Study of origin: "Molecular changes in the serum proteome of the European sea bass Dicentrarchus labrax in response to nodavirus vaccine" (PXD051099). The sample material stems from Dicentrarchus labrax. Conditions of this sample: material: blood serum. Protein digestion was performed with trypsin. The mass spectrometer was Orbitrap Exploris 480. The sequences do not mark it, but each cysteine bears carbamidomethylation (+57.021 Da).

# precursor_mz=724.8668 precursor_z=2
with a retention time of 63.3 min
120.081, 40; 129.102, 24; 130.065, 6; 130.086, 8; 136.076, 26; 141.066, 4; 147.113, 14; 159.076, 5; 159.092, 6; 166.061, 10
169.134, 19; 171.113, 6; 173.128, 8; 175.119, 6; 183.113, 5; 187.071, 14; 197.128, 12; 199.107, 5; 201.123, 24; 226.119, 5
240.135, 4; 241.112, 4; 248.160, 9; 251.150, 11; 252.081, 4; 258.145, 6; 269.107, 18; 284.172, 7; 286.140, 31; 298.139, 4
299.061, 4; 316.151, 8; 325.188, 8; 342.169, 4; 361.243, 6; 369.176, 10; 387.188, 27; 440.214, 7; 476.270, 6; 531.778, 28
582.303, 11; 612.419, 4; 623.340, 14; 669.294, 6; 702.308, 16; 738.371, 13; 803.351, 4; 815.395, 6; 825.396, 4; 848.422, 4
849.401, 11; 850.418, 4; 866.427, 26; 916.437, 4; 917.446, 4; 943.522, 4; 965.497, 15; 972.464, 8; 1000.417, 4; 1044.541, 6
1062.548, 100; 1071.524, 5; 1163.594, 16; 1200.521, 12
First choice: ADVTPVQDFDLTK
Match confidence: firm
Chemical formula: C64H101N15O23
Precursor error: -0.3 ppm
Intensity explained: 75%
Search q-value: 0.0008
Source protein: Lipocalin (LIPO, E6ZIH5)
Position in protein: 20-32
Neutral mass: 1447.719 Da
Specificity: one end was not made by the enzyme
Order not shown by the fragments: A1-D2
Labelled peaks:
120.081, 40 immonium F; 129.102, 24 y1-H2O; 130.065, 6 none; 130.086, 8 y1-NH3; 136.076, 26 none; 141.066, 4 none; 147.113, 14 y1; 159.076, 5 a2; 159.092, 6 none; 166.061, 10 none
169.134, 19 PV-CO internal; 171.113, 6 TP-CO internal; 173.128, 8 VT-CO internal; 175.119, 6 none; 183.113, 5 VT-H2O internal; 187.071, 14 b2; 197.128, 12 PV internal; 199.107, 5 TP internal; 201.123, 24 VT internal; 226.119, 5 none
240.135, 4 none; 241.112, 4 none; 248.160, 9 y2; 251.150, 11 none; 252.081, 4 none; 258.145, 6 a3; 269.107, 18 none; 284.172, 7 none; 286.140, 31 b3; 298.139, 4 DVT-H2O internal
299.061, 4 none; 316.151, 8 DVT internal; 325.188, 8 PVQ internal; 342.169, 4 none; 361.243, 6 y3; 369.176, 10 b4-H2O; 387.188, 27 b4; 440.214, 7 PVQD internal; 476.270, 6 y4; 531.778, 28 y9++
582.303, 11 y10++; 612.419, 4 none; 623.340, 14 y5; 669.294, 6 none; 702.308, 16 PVQDFD internal; 738.371, 13 y6; 803.351, 4 none; 815.395, 6 none; 825.396, 4 none; 848.422, 4 y7-H2O
849.401, 11 y7-NH3; 850.418, 4 none; 866.427, 26 y7; 916.437, 4 none; 917.446, 4 none; 943.522, 4 none; 965.497, 15 y8; 972.464, 8 none; 1000.417, 4 none; 1044.541, 6 y9-H2O
1062.548, 100 y9; 1071.524, 5 none; 1163.594, 16 y10; 1200.521, 12 none